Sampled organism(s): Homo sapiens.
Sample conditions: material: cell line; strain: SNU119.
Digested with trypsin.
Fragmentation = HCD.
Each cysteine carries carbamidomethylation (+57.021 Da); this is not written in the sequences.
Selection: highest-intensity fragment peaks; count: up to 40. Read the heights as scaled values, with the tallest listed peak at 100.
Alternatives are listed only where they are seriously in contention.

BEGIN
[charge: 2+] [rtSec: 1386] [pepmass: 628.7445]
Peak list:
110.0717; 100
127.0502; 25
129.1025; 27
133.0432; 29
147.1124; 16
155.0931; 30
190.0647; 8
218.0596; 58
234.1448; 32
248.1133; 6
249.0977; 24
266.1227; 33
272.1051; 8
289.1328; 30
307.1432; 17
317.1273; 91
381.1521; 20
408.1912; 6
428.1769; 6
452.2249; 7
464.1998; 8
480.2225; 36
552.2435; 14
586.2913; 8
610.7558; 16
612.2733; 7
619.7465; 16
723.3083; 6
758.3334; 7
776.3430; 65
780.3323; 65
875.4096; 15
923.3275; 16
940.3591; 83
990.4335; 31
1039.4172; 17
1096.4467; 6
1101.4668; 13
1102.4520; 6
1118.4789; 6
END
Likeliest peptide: CGVCGGNGSTCK
Posterior probability: 99%
Next best: none in contention
PTMs: only the fixed ones
Formula: C45H77N17O19S3
Bond coverage: 9 of 11
Source protein: A disintegrin and metalloproteinase with thrombospondin motifs 1 (ADAMTS1, Q9UHI8)
Protein positions: 714-725
Organism: Homo sapiens
Stretches of unproven order: G6-N7, G8-S9
Interpreted peaks: 317.1273 b3, 940.3591 y9, 780.3323 y8, 218.0596 b2, 289.1328 a3, 133.0432 a1, 129.1025 y1-H2O, 307.1432 y2, 147.1124 y1, 923.3275 y9-NH3, 552.2435 y5, 190.0647 a2, 408.1912 y3, 723.3083 y7, 1096.4467 y11